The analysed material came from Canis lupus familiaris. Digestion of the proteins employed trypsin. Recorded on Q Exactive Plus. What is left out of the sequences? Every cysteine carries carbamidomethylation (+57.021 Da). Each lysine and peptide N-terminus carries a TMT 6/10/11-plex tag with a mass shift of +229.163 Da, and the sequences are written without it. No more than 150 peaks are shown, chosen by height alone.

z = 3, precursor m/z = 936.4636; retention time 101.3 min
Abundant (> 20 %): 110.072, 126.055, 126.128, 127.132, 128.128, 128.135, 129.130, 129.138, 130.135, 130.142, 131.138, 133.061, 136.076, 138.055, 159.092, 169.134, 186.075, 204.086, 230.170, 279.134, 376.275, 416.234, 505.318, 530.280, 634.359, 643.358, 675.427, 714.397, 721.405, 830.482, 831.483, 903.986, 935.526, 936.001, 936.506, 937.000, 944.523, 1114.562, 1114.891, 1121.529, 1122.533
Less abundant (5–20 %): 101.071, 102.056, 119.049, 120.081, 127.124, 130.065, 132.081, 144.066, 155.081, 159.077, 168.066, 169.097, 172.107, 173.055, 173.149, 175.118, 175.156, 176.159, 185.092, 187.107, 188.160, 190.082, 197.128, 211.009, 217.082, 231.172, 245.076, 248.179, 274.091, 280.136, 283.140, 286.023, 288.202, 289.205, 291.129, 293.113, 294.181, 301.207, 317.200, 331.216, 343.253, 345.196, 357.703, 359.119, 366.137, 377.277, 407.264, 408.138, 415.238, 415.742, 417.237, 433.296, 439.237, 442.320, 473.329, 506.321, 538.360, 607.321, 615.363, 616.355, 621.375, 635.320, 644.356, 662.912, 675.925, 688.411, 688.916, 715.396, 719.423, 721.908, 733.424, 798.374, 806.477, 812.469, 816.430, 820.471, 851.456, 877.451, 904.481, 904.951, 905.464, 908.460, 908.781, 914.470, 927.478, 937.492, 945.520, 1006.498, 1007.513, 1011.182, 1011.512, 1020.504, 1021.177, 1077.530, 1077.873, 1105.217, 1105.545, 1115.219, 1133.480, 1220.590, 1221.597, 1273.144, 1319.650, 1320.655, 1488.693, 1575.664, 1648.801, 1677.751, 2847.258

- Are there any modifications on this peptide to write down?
  Yes; deamidation on N2.

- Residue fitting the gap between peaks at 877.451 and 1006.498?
  The gap amounts to 129.047; the matching residue is glutamate (E) at residue mass 129.043.

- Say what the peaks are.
  376.28  y1 +K
505.32  y2 +E
634.36  y3 +E
733.42  y4 +V
830.48  y5 +P
415.74  y5++
944.52  y6 +N
1488.69  y11
301.21  b1 +A
416.23  b2 +N(deam)
530.28  b3 +N
643.36  b4 +I
714.40  b5 +A
877.45  b6 +Y
1006.50  b7 +E
1121.53  b8 +D
1220.59  b9 +V
1319.65  b10 +V
1677.75  b14
616.36  y3-H2O
812.47  y5-H2O
927.48  y6-NH3
615.36  a4
359.12  internal-GGED
408.14  internal-YED
102.06  imm. E
136.08  imm. Y
159.09  imm. W
230.17  intact tag
126.13  tag reporter
127.12  tag reporter
127.13  tag reporter
128.13  tag reporter
128.14  tag reporter
129.13  tag reporter
129.14  tag reporter
130.14  tag reporter
130.14  tag reporter
131.14  tag reporter
231.17  intact tag M+1
377.28  y1 M+1
417.24  b2 M+1
506.32  y2 M+1
644.36  b4 M+1
715.40  b5 M+1
831.48  y5 M+1
945.52  y6 M+1
1122.53  b8 M+1
1221.60  b9 M+1
1320.66  b10 M+1

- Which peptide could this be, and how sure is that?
  AN(deam)NIAYEDVVGGEDWNPVEEK, probability 95%

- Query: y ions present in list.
  y1, y2, y3, y4, y5, y6 and y11.

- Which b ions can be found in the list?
  b1, b2, b3, b4, b5, b6, b7, b8, b9, b10 and b14.

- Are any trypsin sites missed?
  No missed sites.